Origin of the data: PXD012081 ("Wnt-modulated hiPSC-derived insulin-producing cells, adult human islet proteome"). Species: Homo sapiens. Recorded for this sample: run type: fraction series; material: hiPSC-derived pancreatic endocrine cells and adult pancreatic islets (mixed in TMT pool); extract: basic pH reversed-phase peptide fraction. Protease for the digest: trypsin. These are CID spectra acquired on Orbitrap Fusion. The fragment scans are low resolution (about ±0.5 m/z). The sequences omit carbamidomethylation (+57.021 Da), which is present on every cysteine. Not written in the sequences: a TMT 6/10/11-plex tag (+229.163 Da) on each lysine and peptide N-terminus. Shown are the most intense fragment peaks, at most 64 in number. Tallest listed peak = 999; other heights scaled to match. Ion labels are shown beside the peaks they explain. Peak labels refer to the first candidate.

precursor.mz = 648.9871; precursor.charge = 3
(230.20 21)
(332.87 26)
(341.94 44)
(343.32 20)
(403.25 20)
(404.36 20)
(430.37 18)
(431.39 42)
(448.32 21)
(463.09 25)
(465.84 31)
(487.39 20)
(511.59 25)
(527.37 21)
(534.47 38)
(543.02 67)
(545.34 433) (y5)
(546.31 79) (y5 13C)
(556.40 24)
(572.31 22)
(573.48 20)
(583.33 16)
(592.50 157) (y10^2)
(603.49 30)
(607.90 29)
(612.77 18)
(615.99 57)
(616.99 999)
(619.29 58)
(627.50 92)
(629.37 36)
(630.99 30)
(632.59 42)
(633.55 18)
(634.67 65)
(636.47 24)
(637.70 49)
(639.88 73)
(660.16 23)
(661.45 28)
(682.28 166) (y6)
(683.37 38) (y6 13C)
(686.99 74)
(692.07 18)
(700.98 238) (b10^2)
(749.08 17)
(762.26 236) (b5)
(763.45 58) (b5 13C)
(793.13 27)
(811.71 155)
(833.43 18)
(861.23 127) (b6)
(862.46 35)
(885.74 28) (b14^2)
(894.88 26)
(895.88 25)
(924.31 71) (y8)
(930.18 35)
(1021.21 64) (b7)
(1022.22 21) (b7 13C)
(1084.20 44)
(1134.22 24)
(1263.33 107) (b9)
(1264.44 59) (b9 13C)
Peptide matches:
- LSGCDVCLEHPSVSR, very high, 99%
Modified residues: only the fixed ones; Mass error: -0.1 ppm; Cleavages seen: 6 of 14; Protein: Kanadaptin (SLC4A1AP, Q9BWU0); Residues: 140-154; Neutral mass: 1943.939 Da; Order taken from the database: L1-D5, L8-E9, P11-S14